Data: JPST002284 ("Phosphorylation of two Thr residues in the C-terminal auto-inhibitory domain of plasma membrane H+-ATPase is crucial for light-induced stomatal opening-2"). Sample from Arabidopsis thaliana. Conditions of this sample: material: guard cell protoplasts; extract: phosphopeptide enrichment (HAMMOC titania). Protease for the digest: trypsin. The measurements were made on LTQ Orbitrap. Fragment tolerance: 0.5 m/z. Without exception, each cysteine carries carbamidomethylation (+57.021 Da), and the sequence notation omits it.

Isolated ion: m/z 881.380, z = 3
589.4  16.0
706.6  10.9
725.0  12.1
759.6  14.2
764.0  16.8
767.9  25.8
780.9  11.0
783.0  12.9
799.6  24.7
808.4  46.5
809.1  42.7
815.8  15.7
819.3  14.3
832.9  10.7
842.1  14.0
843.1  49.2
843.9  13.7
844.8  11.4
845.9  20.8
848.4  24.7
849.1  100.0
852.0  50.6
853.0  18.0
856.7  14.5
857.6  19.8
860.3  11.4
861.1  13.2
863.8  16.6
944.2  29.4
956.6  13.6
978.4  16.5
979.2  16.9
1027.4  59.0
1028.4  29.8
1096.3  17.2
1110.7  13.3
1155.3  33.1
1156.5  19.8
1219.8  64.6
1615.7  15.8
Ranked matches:
1. DSKPSVAEAAAPLKT(ph)PENS(ph)PSAEDA: good
Modified residues: phosphorylation on T15 and phosphorylation on S19; Monoisotopic mass: 2641.1198 Da; Explained intensity: 60%; Cleavages seen: 9 of 24; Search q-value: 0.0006; Residues whose order the peaks leave open: S2-A10, P12-T15, P16-N18, P20-A22
Interpreted peaks: 589.4 y6, 1096.3 y10, 1615.7 y14, 808.4 y14++, 843.9 y15++, 843.1 y24+++, 956.6 b10, 944.2 b18++, 1155.3 b22++, 1219.8 b23++, 852.0 b24+++, 725.0 b15-H3PO4++, 978.4 b19-H3PO4++, 1110.7 b21-H2O++, 780.9 b23-H3PO4+++, 819.3 b24-H3PO4+++, 759.6 y14-H3PO4++ or y13++, 1027.4 b11 or b19++, 849.1 prec-H3PO4+++